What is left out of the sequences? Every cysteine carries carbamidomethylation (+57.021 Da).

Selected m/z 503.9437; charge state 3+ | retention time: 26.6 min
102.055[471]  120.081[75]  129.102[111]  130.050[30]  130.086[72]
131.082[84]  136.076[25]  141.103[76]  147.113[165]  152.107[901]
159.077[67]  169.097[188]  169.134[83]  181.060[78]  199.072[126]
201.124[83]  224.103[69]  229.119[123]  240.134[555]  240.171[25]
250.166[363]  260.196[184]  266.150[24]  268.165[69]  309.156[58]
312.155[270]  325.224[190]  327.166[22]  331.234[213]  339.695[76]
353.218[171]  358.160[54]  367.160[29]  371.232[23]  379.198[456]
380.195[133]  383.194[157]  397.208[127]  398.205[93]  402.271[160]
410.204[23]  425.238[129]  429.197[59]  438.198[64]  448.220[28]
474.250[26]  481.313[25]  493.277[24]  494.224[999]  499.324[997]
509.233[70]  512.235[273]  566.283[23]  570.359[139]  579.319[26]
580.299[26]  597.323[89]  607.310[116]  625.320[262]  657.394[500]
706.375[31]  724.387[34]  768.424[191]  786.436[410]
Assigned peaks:
  147.113 y1 +K
  260.196 y2 +L
  331.234 y3 +A
  402.271 y4 +A
  499.324 y5 +P
  250.166 y5^2
  570.359 y6 +A
  657.394 y7 +S
  786.436 y8 +E
  397.208 b3 +EAK[+68.0262]
  512.235 b4 +D
  625.320 b5 +L
  724.387 b6 +V
  129.102 y1-18
  130.086 y1-17
  768.424 y8-18
  379.198 b3-18
  494.224 b4-18
  607.310 b5-18
  706.375 b6-18
  102.055 a1
  597.323 a5
  131.082 internal-SA-28
  141.103 internal-AP-28
  159.077 internal-SA
  169.097 internal-AP
  201.124 internal-DL-28
  229.119 internal-DL
  240.134 internal-APA
  240.171 internal-AK[+68.0262]-28
  268.165 internal-AK[+68.0262]
  312.155 internal-K[+68.0262]D
  327.166 internal-SAPA
  353.218 internal-PAAL
  383.194 internal-AK[+68.0262]D
  425.238 internal-K[+68.0262]DL
First choice: EAK[+68.0262]DLVESAPAALK, almost certain
Elemental formula: C67H112N16O23
Intensity explained: 77%
Bonds covered: 11 of 13
Source protein: Large ribosomal subunit protein bL12 (rplL, P0A7K4)
Location: 83-96
Taxon: Escherichia coli
Residues whose order the peaks leave open: E1-K3

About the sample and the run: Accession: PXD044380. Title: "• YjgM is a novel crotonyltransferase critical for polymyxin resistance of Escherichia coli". Species: Escherichia coli. The study asks whether lysine crotonylation occurs in Escherichia coli and how the crotonyltransferase YjgM affects polymyxin resistance through crotonylation of PmrA. Crotonylated peptides were enriched from whole-cell protein digests and analysed by LC-MS/MS. Only one wild-type run is deposited here. Digested with trypsin. Mass spectrometer Q Exactive, fragmentation HCD.